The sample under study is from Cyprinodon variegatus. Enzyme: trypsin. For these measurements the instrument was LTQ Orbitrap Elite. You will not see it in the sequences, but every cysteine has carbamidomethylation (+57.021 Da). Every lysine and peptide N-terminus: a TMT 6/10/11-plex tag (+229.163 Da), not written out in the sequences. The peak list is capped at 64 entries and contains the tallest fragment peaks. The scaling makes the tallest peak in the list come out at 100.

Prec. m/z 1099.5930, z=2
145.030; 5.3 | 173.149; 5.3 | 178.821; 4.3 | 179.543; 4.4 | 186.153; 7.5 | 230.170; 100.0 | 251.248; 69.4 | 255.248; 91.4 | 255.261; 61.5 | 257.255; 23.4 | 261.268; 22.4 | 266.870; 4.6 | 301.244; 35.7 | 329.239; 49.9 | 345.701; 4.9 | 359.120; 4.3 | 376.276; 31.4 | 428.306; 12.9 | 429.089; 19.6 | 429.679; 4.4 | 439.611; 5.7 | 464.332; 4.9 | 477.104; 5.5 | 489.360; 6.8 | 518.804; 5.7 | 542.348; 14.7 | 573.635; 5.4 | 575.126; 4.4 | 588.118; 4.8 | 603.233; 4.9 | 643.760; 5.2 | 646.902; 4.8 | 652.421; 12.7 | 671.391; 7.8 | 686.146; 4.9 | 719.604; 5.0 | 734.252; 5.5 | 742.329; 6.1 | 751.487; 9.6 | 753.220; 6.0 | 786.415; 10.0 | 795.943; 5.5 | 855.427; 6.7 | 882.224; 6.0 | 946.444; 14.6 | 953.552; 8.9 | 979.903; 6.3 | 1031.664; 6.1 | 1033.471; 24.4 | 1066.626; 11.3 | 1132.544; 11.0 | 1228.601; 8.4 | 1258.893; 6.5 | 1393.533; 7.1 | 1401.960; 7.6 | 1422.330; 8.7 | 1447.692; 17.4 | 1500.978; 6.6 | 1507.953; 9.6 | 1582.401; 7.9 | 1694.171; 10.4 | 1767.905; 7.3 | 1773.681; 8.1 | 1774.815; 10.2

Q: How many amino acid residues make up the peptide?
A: Residues: 15.

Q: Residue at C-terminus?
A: K (lysine).

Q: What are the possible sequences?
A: VVNEDCSVISDVYIK (confidence 99%)

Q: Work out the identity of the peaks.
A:
ion	m/z
y1	376.276
y2	489.360
y3	652.421
y4	751.487
y6	953.552
y7	1066.626
b1	329.239
b2	428.306
b3	542.348
b4	671.391
b5	786.415
b6	946.444
b7	1033.471
b8	1132.544
b11	1447.692
b9-NH3	1228.601
a1	301.244
int(NED)	359.120
intact tag	230.170

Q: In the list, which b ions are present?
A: b1, b2, b3, b4, b5, b6, b7, b8 and b11.

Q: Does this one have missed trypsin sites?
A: No site was missed.

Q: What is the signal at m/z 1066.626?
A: What appears at m/z 1066.626 is y7, namely the last 7 residues (ISDVYIK), charge 1+.

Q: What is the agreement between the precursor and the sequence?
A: From the calculated m/z, 1099.5926, an error of +0.4 ppm follows.